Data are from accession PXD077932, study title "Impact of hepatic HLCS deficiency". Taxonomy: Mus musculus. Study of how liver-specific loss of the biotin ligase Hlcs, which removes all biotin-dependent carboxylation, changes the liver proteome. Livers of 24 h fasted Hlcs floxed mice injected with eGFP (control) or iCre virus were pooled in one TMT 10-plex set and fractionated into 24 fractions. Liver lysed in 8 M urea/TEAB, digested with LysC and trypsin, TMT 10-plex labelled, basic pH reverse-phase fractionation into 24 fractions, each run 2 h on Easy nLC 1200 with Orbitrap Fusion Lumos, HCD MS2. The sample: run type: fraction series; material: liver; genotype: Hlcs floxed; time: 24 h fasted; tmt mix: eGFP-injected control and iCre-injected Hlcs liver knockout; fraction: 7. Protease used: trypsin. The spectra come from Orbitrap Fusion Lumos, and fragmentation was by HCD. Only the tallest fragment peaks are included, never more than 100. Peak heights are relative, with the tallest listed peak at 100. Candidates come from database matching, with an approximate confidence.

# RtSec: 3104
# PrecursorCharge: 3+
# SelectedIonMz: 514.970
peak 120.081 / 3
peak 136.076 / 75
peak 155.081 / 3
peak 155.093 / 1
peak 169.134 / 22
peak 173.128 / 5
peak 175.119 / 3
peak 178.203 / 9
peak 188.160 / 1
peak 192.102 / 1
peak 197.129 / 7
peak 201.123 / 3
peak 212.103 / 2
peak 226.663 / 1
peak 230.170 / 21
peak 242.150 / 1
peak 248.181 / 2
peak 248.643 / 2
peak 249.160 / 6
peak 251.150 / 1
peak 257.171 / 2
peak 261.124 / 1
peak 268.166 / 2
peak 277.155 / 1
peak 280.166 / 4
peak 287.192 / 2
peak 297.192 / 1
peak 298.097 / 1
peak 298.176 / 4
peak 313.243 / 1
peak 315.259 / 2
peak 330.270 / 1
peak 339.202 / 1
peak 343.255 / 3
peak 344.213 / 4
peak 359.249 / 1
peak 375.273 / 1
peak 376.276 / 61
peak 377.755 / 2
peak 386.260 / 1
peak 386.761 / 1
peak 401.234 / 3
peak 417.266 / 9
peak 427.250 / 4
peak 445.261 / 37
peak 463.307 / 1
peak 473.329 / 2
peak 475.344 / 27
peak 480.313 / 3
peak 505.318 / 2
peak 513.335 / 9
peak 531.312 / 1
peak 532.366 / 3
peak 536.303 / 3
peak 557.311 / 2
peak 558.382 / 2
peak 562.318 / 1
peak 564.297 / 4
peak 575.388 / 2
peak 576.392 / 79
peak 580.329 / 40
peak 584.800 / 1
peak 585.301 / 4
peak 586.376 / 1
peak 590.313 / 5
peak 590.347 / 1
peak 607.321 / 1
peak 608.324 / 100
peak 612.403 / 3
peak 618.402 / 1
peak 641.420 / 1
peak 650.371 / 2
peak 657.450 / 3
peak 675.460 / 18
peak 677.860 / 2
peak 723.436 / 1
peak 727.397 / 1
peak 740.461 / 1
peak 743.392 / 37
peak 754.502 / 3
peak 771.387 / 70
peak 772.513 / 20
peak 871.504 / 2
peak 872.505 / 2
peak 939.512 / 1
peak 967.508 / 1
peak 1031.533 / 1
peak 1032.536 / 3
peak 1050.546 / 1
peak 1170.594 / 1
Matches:
#1 [+229.1629]-GGTYYPVTVK[+229.1629], probability 99%
Modified residues: a TMT 6/10/11-plex tag on the N-terminus and a TMT 6/10/11-plex tag on K10
Molecular formula: C67[13C]8H117N13[15N]2O19
Monoisotopic mass: 1541.8859 Da
Intensity explained: 85%
Bonds covered: 9 of 9
Source protein: Methylcrotonoyl-CoA carboxylase beta chain, mitochondrial (Mccc2, Q3ULD5)
Taxon: Mus musculus
Residues the ladder does not order: none
Annotated peaks:
- 376.276: y1 +K[+229.1629]
- 475.344: y2 +V
- 576.392: y3 +T
- 675.460: y4 +V
- 772.513: y5 +P
- 386.761: y5(2+)
- 287.192: b1 +[+229.1629]-G
- 344.213: b2 +G
- 445.261: b3 +T
- 608.324: b4 +Y
- 771.387: b5 +Y
- 967.508: b7 +PV
- 359.249: y1-NH3
- 558.382: y3-H2O
- 657.450: y4-H2O
- 754.502: y5-H2O
- 377.755: y5-H2O(2+)
- 427.250: b3-H2O
- 590.313: b4-H2O
- 1050.546: b8-H2O
- 417.266: a3
- 580.329: a4
- 743.392: a5
- 939.512: a7
- 169.134: internal PV-CO
- 173.128: internal VT-CO
- 197.129: internal PV
- 201.123: internal VT
- 261.124: internal YP
- 280.166: internal PVT-H2O
- 298.176: internal PVT
- 136.076: Imm-Y
- 230.170: cleaved tag